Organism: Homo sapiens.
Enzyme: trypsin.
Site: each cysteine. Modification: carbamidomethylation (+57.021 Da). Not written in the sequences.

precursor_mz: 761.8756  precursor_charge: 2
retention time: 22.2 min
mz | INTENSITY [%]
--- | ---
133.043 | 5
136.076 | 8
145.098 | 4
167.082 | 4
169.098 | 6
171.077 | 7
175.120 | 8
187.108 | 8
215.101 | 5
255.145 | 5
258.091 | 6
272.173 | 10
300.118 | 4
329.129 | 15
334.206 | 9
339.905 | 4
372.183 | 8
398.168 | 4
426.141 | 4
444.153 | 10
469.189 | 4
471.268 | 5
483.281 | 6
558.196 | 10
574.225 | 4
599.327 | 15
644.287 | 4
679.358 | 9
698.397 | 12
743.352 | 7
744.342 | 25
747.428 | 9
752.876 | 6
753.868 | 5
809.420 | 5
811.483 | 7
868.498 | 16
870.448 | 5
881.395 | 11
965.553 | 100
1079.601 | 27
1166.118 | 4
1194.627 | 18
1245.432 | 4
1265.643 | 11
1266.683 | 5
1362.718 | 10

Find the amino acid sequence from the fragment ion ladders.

The precursor m/z of 761.8756 at charge 2+ translates to a neutral mass of 1521.737 Da.

Take water plus a proton (19.018) as the start and read the y series from the C-terminus:
y1 175.120: +156.102 = R
y2 272.173: +97.053 = P
y4 471.268: +199.095 = perhaps A + Q (order unknown)
y5 599.327: +128.059 = Q
y6 698.397: +99.070 = V
y7 811.483: +113.086 = L/I
y8 868.498: +57.015 = G
y9 965.553: +97.055 = P
y10 1079.601: +114.048 = N
y11 1194.627: +115.026 = D
y13 1362.718: +168.091 = perhaps A + P (order unknown)
End of the y ladder to MH+: 160.03 = C(+57.02)

Beginning at a proton (1.007), read the b ions from the N-terminus:
b2 258.091: +257.084 = perhaps C(+57.02) + P, or E + Q (order unknown)
b3 329.129: +71.038 = A
b4 444.153: +115.024 = D
b5 558.196: +114.043 = N

Joining the ladders at b 258.091 and y 1362.718: 97.06 = P

From these steps alone: CPADNPGLVQ[gap 199.095]PR. Leu and Ile weigh the same, so both are written L.

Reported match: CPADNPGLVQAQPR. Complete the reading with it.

AQ weighs 199.096, for the gap of 199.095.
Whole peptide: calculated 1521.736 Da, measured 1521.737.

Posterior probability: 99%
Peak assignments:
175.120 y1
272.173 y2
471.268 y4
599.327 y5
698.397 y6
811.483 y7
868.498 y8
965.553 y9
483.281 y9++
1079.601 y10
1194.627 y11
1362.718 y13
258.091 b2
329.129 b3
444.153 b4
558.196 b5
255.145 y2-NH3
426.141 b4-H2O
133.043 a1
752.876 precursor-H2O++
169.098 int. PA
398.168 int. PADN